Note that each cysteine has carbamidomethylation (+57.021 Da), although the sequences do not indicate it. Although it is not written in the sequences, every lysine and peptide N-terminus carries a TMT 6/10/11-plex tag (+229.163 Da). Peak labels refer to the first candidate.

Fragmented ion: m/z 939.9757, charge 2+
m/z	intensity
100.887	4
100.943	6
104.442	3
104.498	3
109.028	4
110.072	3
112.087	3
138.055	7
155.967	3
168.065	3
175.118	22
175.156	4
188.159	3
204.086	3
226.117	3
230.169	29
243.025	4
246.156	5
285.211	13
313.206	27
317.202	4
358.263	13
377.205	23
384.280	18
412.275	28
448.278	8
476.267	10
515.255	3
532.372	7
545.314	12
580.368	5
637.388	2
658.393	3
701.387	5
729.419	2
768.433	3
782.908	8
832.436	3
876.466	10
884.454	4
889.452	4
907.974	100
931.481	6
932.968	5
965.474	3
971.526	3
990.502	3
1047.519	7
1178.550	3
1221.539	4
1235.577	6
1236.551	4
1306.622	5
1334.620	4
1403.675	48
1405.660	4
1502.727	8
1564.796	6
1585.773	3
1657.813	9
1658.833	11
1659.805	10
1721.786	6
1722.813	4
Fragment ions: 175.118 [y(1)]; 1306.622 [y(13)]; 1403.675 [y(14)]; 1502.727 [y(15)]; 377.205 [b(1)]; 476.267 [b(2)]; 701.387 [b(5)]; 832.436 [b(6)]; 889.452 [b(7)]; 990.502 [b(8)]; 1047.519 [b(9)]; 1178.550 [b(10)]; 1235.577 [b(11)]; 515.255 [y(10)-H2O(2+)]; 412.275 [b(2)-CH4SO]; 580.368 [b(4)-CH4SO]; 637.388 [b(5)-CH4SO]; 448.278 [a(2)]; 907.974 [prec-CH4SO(2+)]; 931.481 [prec-NH3(2+)]; 226.117 [int. PAG]; 112.087 [Imm-R-NH3]; 230.169 [cleaved tag]
Assignment: M[+15.9949]VPAGMGTGMGQVIER
Match probability: 0.99
Alternative assignments: -
Modifications: oxidation on M1
Elemental formula: C75[13C]4H136N21[15N]O24S3
Theoretical neutral mass: 1877.9365 Da
Share of listed intensity explained: 57%
Protein's organism: Gallus gallus
Observed mass: 1877.937 Da

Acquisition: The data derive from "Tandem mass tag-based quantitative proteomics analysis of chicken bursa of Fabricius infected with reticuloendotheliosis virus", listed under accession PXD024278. This sample is of Gallus gallus origin. Experimental condition: strain: specific-pathogen-free chicken; material: bursa of Fabricius; fraction: 5. Protease used: trypsin. Which instrument and fragmentation? Q Exactive Plus and HCD.